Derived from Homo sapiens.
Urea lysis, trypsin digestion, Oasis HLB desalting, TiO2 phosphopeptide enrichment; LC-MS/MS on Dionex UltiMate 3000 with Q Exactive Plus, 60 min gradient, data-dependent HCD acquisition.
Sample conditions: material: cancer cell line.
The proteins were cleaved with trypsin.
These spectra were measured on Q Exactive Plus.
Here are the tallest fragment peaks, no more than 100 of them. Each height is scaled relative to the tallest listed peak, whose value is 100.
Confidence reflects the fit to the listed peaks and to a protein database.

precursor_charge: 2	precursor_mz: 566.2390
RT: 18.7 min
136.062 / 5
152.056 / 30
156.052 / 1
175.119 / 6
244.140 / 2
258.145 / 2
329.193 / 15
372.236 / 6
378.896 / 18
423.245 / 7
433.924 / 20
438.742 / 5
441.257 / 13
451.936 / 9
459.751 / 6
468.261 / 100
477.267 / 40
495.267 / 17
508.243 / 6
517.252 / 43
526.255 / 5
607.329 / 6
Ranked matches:
1. SRKS(ph)PS(ph)PGR [98%]
Modifications: phosphorylation on S4 and phosphorylation on S6
Molecular formula: C39H72N16O19P2
Monoisotopic mass: 1130.4635 Da
Error: -0.0 ppm
Bond coverage: 4 of 8
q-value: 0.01
Source protein: Pre-mRNA-splicing factor CWC22 homolog (CWC22, Q9HCG8)
Residues: 88-96
Taxon: Homo sapiens
Precursor neutral mass: 1130.463 Da
Assigned peaks:
517.252 p-H3PO4++
495.267 y5-H3PO4+
329.193 y3+
441.257 b4-H3PO4+
372.236 b3+
175.119 y1+
244.140 b2+